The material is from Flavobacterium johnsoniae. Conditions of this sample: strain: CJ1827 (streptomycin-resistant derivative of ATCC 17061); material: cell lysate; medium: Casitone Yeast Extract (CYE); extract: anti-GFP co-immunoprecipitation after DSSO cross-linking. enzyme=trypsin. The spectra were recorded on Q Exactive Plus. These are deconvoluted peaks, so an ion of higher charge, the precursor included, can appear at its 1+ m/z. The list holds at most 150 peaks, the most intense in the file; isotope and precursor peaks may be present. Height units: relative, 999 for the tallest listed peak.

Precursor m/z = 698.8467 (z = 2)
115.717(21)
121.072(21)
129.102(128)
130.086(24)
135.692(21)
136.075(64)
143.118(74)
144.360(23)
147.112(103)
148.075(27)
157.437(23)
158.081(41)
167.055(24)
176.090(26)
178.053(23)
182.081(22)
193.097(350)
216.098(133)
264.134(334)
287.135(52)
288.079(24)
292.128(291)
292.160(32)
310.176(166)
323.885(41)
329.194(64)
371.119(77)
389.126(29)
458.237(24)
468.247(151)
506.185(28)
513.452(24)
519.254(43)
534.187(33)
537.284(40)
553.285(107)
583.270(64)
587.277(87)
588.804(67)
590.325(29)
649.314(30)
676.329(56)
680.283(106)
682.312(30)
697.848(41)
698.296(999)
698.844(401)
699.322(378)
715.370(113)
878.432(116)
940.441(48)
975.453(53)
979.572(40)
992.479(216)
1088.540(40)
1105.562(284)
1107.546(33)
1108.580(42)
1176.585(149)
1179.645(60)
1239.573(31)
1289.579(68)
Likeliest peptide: (+57.02)-YALNYKEEGPR (confidence 85%) / something unlisted (confidence 15%)
Mods: carbamidomethylation on the N-terminus; Calculated mass: 1395.6783 Da; Bonds covered: 8 of 10; Taxon: Flavobacterium johnsoniae; Order taken from the database: G9-R11
Identified fragments:
136.075 Y immonium
193.097 a1
264.134 a2
292.128 b2
329.194 y3
458.237 y4
519.254 b4
553.285 y9(2+)
587.277 y5
588.804 y10(2+)
682.312 b5
698.844 precursor(2+)
715.370 y6
878.432 y7
975.453 y8-NH3
992.479 y8
1088.540 y9-NH3
1105.562 y9
1176.585 y10